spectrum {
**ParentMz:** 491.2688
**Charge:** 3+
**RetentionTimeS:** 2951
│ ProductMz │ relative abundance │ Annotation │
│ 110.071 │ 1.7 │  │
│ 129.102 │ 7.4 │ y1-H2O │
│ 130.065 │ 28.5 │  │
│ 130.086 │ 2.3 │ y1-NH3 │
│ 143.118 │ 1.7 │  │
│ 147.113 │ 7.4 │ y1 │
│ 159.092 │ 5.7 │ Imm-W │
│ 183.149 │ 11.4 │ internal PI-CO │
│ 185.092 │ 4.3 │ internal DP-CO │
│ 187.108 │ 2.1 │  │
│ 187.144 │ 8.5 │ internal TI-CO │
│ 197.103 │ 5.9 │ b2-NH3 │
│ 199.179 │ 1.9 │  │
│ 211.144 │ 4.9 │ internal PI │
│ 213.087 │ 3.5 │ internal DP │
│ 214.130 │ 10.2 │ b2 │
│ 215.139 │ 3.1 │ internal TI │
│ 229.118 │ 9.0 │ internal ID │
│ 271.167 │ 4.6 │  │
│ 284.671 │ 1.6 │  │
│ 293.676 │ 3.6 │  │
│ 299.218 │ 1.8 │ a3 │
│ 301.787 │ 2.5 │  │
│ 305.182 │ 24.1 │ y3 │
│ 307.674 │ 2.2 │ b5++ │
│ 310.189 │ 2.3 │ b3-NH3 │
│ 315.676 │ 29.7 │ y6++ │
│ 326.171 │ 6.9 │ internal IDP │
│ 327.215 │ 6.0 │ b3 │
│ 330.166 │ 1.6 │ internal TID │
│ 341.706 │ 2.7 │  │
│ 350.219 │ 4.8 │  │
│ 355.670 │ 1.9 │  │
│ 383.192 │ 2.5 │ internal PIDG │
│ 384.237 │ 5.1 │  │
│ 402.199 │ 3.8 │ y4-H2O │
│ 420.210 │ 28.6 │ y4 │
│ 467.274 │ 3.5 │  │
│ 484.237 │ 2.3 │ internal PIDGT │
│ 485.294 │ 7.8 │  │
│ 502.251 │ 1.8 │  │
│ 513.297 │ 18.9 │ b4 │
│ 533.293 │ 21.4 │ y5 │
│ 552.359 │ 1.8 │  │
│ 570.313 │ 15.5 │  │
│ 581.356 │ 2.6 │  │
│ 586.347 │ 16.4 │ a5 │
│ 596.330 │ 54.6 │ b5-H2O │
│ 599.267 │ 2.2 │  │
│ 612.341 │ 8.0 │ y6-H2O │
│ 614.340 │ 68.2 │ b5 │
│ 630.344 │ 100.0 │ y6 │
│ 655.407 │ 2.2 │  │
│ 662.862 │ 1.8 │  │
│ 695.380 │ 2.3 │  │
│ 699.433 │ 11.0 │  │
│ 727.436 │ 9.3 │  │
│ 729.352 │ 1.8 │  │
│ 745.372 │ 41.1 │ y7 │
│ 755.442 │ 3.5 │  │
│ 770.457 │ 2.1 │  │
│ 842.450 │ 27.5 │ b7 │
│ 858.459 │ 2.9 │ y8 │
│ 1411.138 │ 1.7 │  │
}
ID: GRIWTIDPIDGTK, very strong
Molecular formula: C66H106N18O20
Calculated monoisotopic mass: 1470.7831 Da
Intensity explained: 81%
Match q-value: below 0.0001
Protein: 3'(2'),5'-bisphosphate nucleotidase (SMACR_00652, A0A8S8ZY43)
Location: 207-219
Species: Sordaria macrospora
Precursor neutral mass: 1470.785 Da
Order taken from the database: G1-R2, G11-T12

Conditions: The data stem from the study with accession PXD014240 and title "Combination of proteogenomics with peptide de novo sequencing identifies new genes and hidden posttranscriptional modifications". The biological material was derived from Sordaria macrospora. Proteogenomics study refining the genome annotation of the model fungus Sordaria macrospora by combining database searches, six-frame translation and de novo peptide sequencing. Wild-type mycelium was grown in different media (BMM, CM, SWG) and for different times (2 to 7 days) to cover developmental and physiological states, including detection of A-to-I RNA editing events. Conditions of this sample: strain: R19027 (wild type); genotype: wild type; genome: PRJNA391581; material: mycelium; time: 7 days; medium: BMM liquid medium; method: trypsin digestion, pH 8. Enzyme used for proteolysis: trypsin.